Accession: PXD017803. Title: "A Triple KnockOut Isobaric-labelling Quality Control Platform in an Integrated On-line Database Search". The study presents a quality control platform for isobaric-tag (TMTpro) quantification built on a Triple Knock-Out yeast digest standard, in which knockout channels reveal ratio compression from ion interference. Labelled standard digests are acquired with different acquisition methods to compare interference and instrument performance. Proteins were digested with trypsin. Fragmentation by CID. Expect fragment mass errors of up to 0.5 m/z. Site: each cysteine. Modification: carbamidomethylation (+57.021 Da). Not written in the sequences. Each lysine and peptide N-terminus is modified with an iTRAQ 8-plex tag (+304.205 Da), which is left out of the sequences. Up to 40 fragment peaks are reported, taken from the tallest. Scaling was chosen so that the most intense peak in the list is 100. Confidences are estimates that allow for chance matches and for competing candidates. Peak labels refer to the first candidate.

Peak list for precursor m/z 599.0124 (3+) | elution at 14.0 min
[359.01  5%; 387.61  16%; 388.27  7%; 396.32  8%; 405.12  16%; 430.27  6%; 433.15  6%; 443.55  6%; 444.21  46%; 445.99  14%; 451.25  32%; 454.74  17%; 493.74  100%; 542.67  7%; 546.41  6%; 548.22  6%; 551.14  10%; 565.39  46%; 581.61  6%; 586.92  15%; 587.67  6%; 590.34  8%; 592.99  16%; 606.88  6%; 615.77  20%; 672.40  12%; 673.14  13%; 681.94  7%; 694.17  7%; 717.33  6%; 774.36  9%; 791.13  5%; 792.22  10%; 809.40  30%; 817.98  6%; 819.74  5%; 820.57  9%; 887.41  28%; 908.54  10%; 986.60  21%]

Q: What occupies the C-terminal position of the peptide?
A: K (lysine).

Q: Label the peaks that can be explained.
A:
451.25 y1
565.39 y2
809.40 y4
908.54 y5
454.74 y5²⁺
681.94 y10²⁺
433.15 b1
546.41 b2
717.33 b4
774.36 b5
387.61 b5²⁺
887.41 b6
444.21 b6²⁺
986.60 b7
493.74 b7²⁺
551.14 b8²⁺
615.77 b9²⁺
548.22 y2-NH3
606.88 b9-H2O²⁺
405.12 a1 or y4²⁺
673.14 b10²⁺ or y10-H2O²⁺
592.99 precursor-H2O³⁺

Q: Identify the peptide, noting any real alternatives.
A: QLGNGLVDENK
Reliability: very high

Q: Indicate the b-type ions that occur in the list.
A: b1, b2, b4, b5, b6, b7, b8 and b9.

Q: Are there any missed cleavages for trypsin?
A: No, none.

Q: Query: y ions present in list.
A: y1, y2, y4, y5 and y10.